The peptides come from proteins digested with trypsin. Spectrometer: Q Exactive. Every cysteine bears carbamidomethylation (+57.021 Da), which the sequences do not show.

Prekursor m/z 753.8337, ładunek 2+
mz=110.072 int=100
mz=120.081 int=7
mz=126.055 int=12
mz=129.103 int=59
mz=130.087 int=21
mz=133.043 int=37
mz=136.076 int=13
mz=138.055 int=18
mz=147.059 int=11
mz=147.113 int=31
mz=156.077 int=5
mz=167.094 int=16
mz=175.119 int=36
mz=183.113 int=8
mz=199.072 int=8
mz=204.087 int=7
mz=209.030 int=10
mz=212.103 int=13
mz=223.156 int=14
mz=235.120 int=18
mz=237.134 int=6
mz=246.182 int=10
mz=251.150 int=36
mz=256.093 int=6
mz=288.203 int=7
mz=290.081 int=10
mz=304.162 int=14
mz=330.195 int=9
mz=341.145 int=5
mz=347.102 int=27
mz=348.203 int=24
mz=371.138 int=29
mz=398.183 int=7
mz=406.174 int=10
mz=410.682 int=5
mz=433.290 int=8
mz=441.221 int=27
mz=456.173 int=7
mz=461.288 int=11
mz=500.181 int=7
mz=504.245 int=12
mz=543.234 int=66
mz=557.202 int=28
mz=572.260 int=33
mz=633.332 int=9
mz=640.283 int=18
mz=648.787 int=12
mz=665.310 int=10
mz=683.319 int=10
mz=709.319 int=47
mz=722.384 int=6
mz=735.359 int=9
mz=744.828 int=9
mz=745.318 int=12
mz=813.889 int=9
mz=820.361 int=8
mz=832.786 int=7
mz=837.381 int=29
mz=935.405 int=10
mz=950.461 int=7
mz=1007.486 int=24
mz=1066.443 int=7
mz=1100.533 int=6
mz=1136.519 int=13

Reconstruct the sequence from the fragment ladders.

The precursor m/z of 753.8337 at charge 2+ translates to a neutral mass of 1505.653 Da.

y series read C-terminus first; origin at water plus a proton (19.018):
y1 175.119: +156.101 = R
y2 304.162: +129.043 = E
y3 441.221: +137.059 = H
y4 572.260: +131.039 = M
y5 709.319: +137.059 = H
y6 837.381: +128.062 = Q
y7 950.461: +113.080 = L/I
y8 1007.486: +57.025 = G
y9 1136.519: +129.033 = E
The whole peptide (MH+) lies 370.14 above the last y ion, matching a gap, left open

Series: b; read from: N-terminus; start: a proton (1.007):
b(n) 371.138: +370.131 = a gap, left open
b(n) 500.181: +129.043 = E
b(n) 557.202: +57.021 = G
b(n) 935.405: +378.203 = a gap, left open
b(n) 1066.443: +131.038 = M
(MH+ - H2O) less the final b ion: 422.21 = a gap, left open

That gives (370.131 Da)EGLQHMHER; these steps do not settle the rest. Mass does not tell L from I, so L stands for either.

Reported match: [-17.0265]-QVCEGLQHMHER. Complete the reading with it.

370.131: [-17.0265]-QVC[+57.0215], 370.131 by calculation
Calculated mass 1505.650 Da; observed 1505.653 Da.

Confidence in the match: near certain, 99%
Labelled peaks:
175.119,y1
304.162,y2
441.221,y3
572.260,y4
709.319,y5
837.381,y6
950.461,y7
1007.486,y8
504.245,y8(2+)
1136.519,y9
648.787,y10(2+)
371.138,b3
500.181,b4
557.202,b5
935.405,b8
1066.443,b9
410.682,y6-17(2+)
183.113,a2
744.828,prec-18(2+)
745.318,prec-17(2+)
290.081,internal-CE
347.102,internal-CEG
110.072,H immonium
133.043,C(cam) immonium